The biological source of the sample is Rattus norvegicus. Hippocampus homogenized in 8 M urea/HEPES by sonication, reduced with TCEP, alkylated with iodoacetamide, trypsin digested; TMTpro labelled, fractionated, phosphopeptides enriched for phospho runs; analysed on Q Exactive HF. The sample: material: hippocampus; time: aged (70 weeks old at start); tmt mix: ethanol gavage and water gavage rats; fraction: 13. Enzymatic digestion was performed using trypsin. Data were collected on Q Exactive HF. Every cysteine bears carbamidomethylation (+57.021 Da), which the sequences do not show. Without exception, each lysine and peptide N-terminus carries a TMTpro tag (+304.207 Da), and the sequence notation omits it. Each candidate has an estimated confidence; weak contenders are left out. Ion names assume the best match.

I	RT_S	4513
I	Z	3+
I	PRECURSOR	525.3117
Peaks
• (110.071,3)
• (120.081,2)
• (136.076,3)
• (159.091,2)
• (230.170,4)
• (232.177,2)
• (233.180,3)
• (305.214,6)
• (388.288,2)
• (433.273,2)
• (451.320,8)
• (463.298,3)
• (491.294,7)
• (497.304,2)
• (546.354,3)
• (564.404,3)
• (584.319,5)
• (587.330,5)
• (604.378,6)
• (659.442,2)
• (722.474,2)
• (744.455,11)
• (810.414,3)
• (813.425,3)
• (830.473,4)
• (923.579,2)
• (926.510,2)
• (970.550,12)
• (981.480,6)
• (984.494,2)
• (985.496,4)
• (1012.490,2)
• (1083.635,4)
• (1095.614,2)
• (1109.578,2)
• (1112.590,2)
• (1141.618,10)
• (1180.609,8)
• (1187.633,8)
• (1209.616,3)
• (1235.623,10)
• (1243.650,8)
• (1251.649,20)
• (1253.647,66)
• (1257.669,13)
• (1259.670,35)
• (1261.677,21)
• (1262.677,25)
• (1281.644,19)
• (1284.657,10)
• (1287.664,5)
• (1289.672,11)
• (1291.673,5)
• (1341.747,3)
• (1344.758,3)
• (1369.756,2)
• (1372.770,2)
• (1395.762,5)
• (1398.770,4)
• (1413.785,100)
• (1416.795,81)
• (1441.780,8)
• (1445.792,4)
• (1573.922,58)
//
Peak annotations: 159.091: immonium W | 305.214: intact tag | 451.320: y1 | 463.298: a1 | 491.294: b1 | 564.404: y2 | 604.378: b2 | 722.474: y4 | 970.550: y6 | 1083.635: y7 | 1573.922: parent
Proposed peptides:
  WLPEGTLK + a sodium ion in place of a proton (+21.982 Da) (site open) - 40%